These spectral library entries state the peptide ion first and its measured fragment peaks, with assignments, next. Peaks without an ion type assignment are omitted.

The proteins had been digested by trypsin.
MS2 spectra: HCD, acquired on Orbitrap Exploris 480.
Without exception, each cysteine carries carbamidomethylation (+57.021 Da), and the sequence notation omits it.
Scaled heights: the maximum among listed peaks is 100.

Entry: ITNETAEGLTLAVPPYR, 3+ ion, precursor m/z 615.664
[102.055, 7] imm. E
[136.075, 15] imm. Y
[175.119, 11] y1
[187.144, 13] a2
[197.128, 7] b2-H2O
[215.139, 14] b2
[266.647, 21] y4^2
[435.235, 8] y3
[515.261, 8] y4-NH3
[532.287, 100] y4
[631.356, 29] y5
[702.393, 36] y6
[759.355, 7] b7
[815.481, 12] y7
[816.378, 9] b8
[916.526, 8] y8
[1012.494, 18] b10-H2O
[1030.503, 8] b10
Assignment confidence: 99%

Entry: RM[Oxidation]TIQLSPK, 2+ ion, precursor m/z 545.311
[101.071, 4] imm. Q
[129.102, 55] y1-H2O
[130.086, 10] y1-NH3
[147.113, 19] y1
[226.154, 10] y2-H2O
[244.165, 54] y2
[331.197, 11] y3
[513.309, 100] prec-CH4SO^2
[536.303, 17] prec-H2O^2
[646.333, 10] b5
[695.422, 6] b6-CH4SO
[759.418, 9] b6
[782.451, 28] b7-CH4SO
[818.453, 5] a7
[828.437, 6] b7-H2O
[829.426, 6] b7-NH3
[846.448, 40] b7
Assignment confidence: 90%